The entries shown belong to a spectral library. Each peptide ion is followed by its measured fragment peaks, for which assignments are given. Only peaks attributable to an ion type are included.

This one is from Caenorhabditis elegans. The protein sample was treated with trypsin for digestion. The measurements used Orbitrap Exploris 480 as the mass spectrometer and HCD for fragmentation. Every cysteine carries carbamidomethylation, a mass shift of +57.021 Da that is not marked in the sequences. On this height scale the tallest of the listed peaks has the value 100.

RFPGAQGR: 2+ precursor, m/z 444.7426
moz: 120.080 intensity: 10 ann: imm F; moz: 157.107 intensity: 34 ann: y1-H2O; moz: 158.091 intensity: 29 ann: y1-NH3; moz: 175.118 intensity: 37 ann: y1; moz: 304.175 intensity: 15 ann: b2
moz: 436.229 intensity: 100 ann: prec-NH3^2+; moz: 488.253 intensity: 14 ann: y5; moz: 529.284 intensity: 24 ann: b5; moz: 585.305 intensity: 73 ann: y6; moz: 657.340 intensity: 13 ann: b6
moz: 714.361 intensity: 25 ann: b7; moz: 732.377 intensity: 60 ann: y7
How sure: almost certain

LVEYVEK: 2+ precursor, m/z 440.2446
moz: 129.102 intensity: 21 ann: y1-H2O; moz: 130.085 intensity: 12 ann: y1-NH3; moz: 136.075 intensity: 36 ann: imm Y; moz: 147.112 intensity: 19 ann: y1; moz: 185.164 intensity: 100 ann: a2
moz: 213.158 intensity: 25 ann: b2; moz: 229.117 intensity: 12 ann: internal VE; moz: 258.143 intensity: 24 ann: y2-H2O; moz: 265.119 intensity: 7 ann: internal EY-CO; moz: 276.155 intensity: 29 ann: y2
moz: 293.113 intensity: 15 ann: internal EY; moz: 375.223 intensity: 20 ann: y3; moz: 392.180 intensity: 17 ann: internal VEY; moz: 538.287 intensity: 16 ann: y4; moz: 649.316 intensity: 18 ann: y5-H2O
moz: 667.327 intensity: 60 ann: y5; moz: 766.388 intensity: 32 ann: y6
How sure: almost certain

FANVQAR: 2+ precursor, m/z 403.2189
moz: 120.080 intensity: 100 ann: imm F; moz: 158.091 intensity: 1 ann: y1-NH3; moz: 175.118 intensity: 11 ann: y1; moz: 186.086 intensity: 2 ann: internal AN; moz: 186.122 intensity: 4 ann: internal NV-CO
moz: 191.117 intensity: 34 ann: a2; moz: 214.117 intensity: 2 ann: internal NV; moz: 219.111 intensity: 15 ann: b2; moz: 246.155 intensity: 4 ann: y2; moz: 333.153 intensity: 5 ann: b3
moz: 357.186 intensity: 2 ann: y3-NH3; moz: 374.212 intensity: 13 ann: y3; moz: 473.281 intensity: 14 ann: y4; moz: 570.297 intensity: 6 ann: y5-NH3; moz: 587.323 intensity: 58 ann: y5
moz: 641.336 intensity: 5 ann: y6-NH3; moz: 658.360 intensity: 30 ann: y6
How sure: almost certain